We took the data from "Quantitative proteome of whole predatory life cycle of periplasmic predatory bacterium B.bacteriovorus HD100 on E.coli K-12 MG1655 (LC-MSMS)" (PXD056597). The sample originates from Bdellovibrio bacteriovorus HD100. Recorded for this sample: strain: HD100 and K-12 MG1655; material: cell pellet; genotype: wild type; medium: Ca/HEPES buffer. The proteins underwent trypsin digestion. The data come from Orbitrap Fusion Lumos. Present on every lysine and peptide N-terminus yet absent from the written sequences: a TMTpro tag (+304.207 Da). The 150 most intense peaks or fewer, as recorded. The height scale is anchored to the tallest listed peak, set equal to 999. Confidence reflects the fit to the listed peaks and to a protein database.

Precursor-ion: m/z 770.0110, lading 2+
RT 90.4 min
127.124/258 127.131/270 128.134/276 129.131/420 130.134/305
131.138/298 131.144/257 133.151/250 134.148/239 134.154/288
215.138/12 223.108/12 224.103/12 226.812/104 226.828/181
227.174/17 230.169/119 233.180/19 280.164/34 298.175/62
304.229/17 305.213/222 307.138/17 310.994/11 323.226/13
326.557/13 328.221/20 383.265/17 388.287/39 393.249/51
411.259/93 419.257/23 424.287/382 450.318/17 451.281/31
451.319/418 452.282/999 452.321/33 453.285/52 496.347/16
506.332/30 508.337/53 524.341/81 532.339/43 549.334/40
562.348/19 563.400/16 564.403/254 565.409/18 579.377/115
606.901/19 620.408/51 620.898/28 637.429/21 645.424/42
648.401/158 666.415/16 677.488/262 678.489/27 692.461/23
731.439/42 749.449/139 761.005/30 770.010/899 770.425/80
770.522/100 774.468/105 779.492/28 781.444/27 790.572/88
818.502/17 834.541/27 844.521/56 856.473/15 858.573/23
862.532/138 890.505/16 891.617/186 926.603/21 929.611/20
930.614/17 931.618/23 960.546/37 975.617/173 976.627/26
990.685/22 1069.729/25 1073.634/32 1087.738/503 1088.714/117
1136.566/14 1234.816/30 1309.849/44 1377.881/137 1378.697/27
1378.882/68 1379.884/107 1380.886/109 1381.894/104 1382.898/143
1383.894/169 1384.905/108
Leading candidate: FPVTILLK [near certain]
Elemental formula: C63[13C]14H129N11[15N]4O16 | Calculated monoisotopic mass: 1538.0093 Da | Precursor error: -1.2 ppm | Protein match: DNA-directed RNA polymerase subunit beta (rpoB, Q6MJ09) | Organism: Bdellovibrio bacteriovorus | Residues the ladder does not order: none
Annotation: 127.124 [reporter ion] | 127.131 [reporter ion] | 128.134 [reporter ion] | 129.131 [reporter ion] | 130.134 [reporter ion] | 131.138 [reporter ion] | 131.144 [reporter ion] | 133.151 [reporter ion] | 134.148 [reporter ion] | 134.154 [reporter ion] | 215.138 [int. TI] | 227.174 [int. IL] | 280.164 [int. PVT-H2O] | 298.175 [int. PVT] | 305.213 [intact tag] | 328.221 [int. TIL] | 411.259 [int. PVTI] | 424.287 [a1] | 451.319 [y1] | 452.282 [b1] | 452.321 [y1 iso1] | 453.285 [b1 iso1] | 524.341 [int. PVTIL] | 549.334 [b2] | 564.403 [y2] | 565.409 [y2 iso1] | 620.408 [a3] | 637.429 [int. PVTILL] | 648.401 [b3] | 677.488 [y3] | 678.489 [y3 iso1] | 731.439 [b4-H2O] | 749.449 [b4] | 761.005 [prec-H2O^2] | 770.010 [prec^2] | 790.572 [y4] | 834.541 [a5] | 844.521 [b5-H2O] | 862.532 [b5] | 891.617 [y5] | 975.617 [b6] | 976.627 [b6 iso1] | 990.685 [y6] | 1069.729 [y7-H2O] | 1087.738 [y7]